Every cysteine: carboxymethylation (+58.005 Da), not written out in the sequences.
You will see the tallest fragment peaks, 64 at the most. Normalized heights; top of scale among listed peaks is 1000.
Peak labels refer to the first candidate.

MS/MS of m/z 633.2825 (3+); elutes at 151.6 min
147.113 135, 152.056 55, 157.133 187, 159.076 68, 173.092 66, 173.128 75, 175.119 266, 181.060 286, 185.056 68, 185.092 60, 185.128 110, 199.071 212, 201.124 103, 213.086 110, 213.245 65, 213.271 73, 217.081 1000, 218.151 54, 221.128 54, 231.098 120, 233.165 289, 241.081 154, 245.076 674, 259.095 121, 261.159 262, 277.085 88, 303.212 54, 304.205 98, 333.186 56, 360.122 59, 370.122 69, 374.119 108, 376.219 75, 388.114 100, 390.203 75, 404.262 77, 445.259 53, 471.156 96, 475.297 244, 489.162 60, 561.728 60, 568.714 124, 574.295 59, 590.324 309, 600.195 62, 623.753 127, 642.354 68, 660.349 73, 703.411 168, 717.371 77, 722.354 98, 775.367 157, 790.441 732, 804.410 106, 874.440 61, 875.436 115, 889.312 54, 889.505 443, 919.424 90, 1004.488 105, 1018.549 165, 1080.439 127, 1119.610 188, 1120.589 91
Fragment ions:
| m/z | ion |
|---|---|
| 175.12 | y1+ |
| 303.21 | y2+ |
| 404.26 | y3+ |
| 475.30 | y4+ |
| 590.32 | y5+ |
| 703.41 | y6+ |
| 790.44 | y7+ |
| 889.51 | y8+ |
| 445.26 | y8++ |
| 1018.55 | y9+ |
| 1119.61 | y10+ |
| 245.08 | b2+ |
| 374.12 | b3+ |
| 217.08 | a2+ |
| 173.09 | internal AT |
| 173.13 | internal SL-CO |
| 201.12 | internal SL |
| 213.09 | internal TE-H2O |
| 231.10 | internal TE |
| 277.09 | internal EM(+15.99) |
Putative IDs: {"DEEEEM(+15.99)TEVSLDATKR": "very high, 99%"}
Mods: oxidation on M6 | Elemental formula: C75H124N20O35S | Precursor mass error: -0.1 ppm | Cleavages seen: 12 of 15 | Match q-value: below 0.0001 | Protein match: Tenascin-R (TNR, F7C5R7) | Protein positions: 812-827 | Organism: Callithrix jacchus | Stretches of unproven order: D1-E2, E4-M6
Another precursor seems to contribute: LFEVGGSPSNTR/2 at m/z 632.32, with b2+ 261.16, b3+ 390.20, y5+ 574.30, y8+ 775.37, y9+ 874.44

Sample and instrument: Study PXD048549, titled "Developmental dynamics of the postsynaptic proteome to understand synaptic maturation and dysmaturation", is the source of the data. The study covers Callithrix jacchus and Mus musculus. Sample details: health: normal; time: adult; extract: postsynaptic density fraction. Digested with trypsin. The peptide ions were fragmented by HCD; the mass spectrometer was Q Exactive HF-X.